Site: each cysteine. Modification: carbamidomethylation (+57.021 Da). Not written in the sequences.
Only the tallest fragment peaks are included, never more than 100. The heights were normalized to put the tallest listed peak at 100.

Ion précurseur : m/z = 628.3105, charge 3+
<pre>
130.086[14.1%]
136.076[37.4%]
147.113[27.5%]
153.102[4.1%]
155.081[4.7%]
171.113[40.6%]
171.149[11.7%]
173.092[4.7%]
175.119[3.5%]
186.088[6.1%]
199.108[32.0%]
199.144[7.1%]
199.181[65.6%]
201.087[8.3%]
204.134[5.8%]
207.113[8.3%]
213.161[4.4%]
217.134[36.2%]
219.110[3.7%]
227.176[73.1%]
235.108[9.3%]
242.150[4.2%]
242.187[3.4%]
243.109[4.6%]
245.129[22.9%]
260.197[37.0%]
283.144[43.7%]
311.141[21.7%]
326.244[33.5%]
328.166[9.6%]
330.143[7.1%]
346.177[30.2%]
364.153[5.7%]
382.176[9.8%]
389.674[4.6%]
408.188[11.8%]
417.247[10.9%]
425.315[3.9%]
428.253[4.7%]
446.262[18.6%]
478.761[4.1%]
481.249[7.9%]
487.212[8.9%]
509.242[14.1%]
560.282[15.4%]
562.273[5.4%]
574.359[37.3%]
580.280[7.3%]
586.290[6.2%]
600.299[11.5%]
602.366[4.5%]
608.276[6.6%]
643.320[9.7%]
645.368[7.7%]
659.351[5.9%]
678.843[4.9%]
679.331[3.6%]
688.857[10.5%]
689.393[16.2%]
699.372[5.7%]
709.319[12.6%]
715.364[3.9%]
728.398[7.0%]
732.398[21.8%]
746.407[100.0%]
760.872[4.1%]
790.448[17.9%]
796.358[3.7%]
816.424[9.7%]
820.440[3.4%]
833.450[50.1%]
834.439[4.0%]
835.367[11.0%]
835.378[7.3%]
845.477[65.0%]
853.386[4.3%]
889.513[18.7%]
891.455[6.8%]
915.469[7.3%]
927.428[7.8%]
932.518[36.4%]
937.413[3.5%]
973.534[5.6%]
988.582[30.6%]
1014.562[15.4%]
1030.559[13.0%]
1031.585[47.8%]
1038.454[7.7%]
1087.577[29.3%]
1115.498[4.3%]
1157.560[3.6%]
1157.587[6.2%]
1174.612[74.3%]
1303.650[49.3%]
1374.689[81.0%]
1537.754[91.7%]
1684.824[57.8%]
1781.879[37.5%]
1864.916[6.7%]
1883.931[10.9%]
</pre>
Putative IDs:
1. TPFYAESGGQVGDKGELK - near certain
PTMs: none
Formula: C83H127N21O29
Theoretical neutral mass: 1881.9109 Da
Error: -0.6 ppm
Bond coverage: 15 of 17
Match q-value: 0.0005
From protein: Alanine--tRNA ligase (alaS, A0A7H8UDQ4)
Residues: 496-513
Taxon: Enterobacter cloacae
Ions assigned: [(130.09, "y1-NH3"), (136.08, "imm Y"), (147.11, "y1"), (171.11, "a2"), (173.09, "internal AE-CO"), (186.09, "internal GQ"), (199.11, "b2"), (201.09, "internal AE"), (207.11, "internal YA-CO"), (217.13, "internal PF-CO"), (235.11, "internal YA"), (242.19, "y2-H2O"), (243.11, "internal GGQ"), (245.13, "internal PF"), (260.20, "y2"), (283.14, "internal FY-CO"), (311.14, "internal FY"), (328.17, "b3-H2O"), (330.14, "internal SGGQ"), (346.18, "b3"), (364.15, "internal YAE"), (382.18, "internal FYA"), (408.19, "internal PFY"), (428.25, "y4-H2O"), (446.26, "y4"), (478.76, "y9-NH3²⁺"), (481.25, "a4"), (509.24, "b4"), (562.27, "b5-H2O"), (574.36, "y5"), (580.28, "b5"), (608.28, "internal PFYAE"), (643.32, "y13-H2O²⁺"), (678.84, "y14-H2O²⁺"), (679.33, "y14-NH3²⁺"), (709.32, "b6"), (728.40, "y7-H2O"), (746.41, "y7"), (760.87, "y15-NH3²⁺"), (796.36, "b7"), (835.37, "b8-H2O"), (845.48, "y8"), (973.53, "y9"), (1030.56, "y10"), (1038.45, "b10"), (1087.58, "y11"), (1157.59, "y12-NH3"), (1174.61, "y12"), (1303.65, "y13"), (1374.69, "y14"), (1537.75, "y15"), (1684.82, "y16"), (1781.88, "y17")]

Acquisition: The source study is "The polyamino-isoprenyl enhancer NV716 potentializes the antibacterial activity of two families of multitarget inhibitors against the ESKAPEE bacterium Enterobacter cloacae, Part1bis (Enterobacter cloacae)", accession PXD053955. Derived from Enterobacter cloacae. Digestion: trypsin. The instrument in this experiment was Q Exactive Plus. Multiply charged fragments may be listed at their singly charged m/z, since the data were charge-deconvoluted.